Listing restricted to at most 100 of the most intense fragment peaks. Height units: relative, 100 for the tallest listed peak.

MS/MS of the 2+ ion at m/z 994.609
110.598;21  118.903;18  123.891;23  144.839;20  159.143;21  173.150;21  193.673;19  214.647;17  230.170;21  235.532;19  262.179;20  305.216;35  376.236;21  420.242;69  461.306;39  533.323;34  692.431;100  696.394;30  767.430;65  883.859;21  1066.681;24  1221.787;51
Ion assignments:
692.431 → y4
420.242 → b1
767.430 → b4
1221.787 → y6
305.216 → cleaved tag
533.323 → b2
696.394 → b3
Call: (tmtpro)-DLYAPK(tmtpro)PSGK(tmtpro)
Assignment confidence: very high, 99%
Share of listed intensity explained: 54%; Cleavages seen: 5 of 9; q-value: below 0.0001; Taxon: Mus musculus; Observed mass: 1987.203 Da; Stretches of unproven order: P5-K6, P7-K10

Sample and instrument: The sample analysed here came from Mus musculus. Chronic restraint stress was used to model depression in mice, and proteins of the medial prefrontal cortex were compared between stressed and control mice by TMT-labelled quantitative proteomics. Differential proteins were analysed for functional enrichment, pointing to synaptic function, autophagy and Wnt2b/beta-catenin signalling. Recorded for this sample: material: medial prefrontal cortex. Peptides were produced with trypsin as the protease. Spectra were acquired on Orbitrap Fusion Lumos.